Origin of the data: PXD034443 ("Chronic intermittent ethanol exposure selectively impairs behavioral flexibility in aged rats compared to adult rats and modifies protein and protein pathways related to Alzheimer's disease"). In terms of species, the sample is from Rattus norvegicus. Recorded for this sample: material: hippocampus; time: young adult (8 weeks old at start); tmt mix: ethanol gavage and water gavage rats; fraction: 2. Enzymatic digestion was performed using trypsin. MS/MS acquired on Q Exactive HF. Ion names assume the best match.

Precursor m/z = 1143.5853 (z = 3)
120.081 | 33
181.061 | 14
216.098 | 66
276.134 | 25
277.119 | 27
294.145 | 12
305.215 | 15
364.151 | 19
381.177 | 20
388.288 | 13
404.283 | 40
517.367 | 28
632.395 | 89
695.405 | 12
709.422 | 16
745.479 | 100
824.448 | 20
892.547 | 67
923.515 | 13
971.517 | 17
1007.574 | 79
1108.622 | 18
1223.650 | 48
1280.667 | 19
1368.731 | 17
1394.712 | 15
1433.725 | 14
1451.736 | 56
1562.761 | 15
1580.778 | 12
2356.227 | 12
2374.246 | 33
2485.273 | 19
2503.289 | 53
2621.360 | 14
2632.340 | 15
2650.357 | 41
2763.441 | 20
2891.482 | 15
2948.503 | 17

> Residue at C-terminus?
F, phenylalanine.

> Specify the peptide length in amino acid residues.
The peptide is 25 residues long.

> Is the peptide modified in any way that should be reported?
Yes, a TMTpro tag on the N-terminus and a TMTpro tag on K16.

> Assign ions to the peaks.
m/z 120.081: immonium F
m/z 216.098: internal SQ
m/z 276.134: y2-H2O+
m/z 277.119: y2-NH3+
m/z 294.145: y2+
m/z 305.215: tag ion
m/z 364.151: y3-NH3+
m/z 381.177: y3+
m/z 404.283: b1+
m/z 517.367: b2+
m/z 632.395: b3+
m/z 695.405: internal DFK[TMTpro]
m/z 709.422: internal FK[TMTpro]E
m/z 745.479: b4+
m/z 824.448: internal DFK[TMTpro]E
m/z 892.547: b5+
m/z 1007.574: b6+
m/z 1108.622: b7+
m/z 1223.650: b8+
m/z 1280.667: b9+
m/z 1394.712: b10+
m/z 1433.725: b11-H2O+
m/z 1451.736: b11+
m/z 1562.761: b12-H2O+
m/z 1580.778: b12+
m/z 2356.227: b16-H2O+
m/z 2374.246: b16+
m/z 2485.273: b17-H2O+
m/z 2503.289: b17+
m/z 2632.340: b18-H2O+
m/z 2650.357: b18+
m/z 2763.441: b19+

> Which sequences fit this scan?
[TMTpro]-VIDIFDTDGNGEVDFK[TMTpro]EFIEGVSQF 99%

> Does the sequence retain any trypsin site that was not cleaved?
Count: 1. Location: after K16.

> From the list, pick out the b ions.
b1, b2, b3, b4, b5, b6, b7, b8, b9, b10, b11, b12, b16, b17, b18 and b19.

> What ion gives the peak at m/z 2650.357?
The annotation at m/z 2650.357 is b18+, which stands for the first 18 residues (VIDIFDTDGNGEVDFKEF), charge 1+.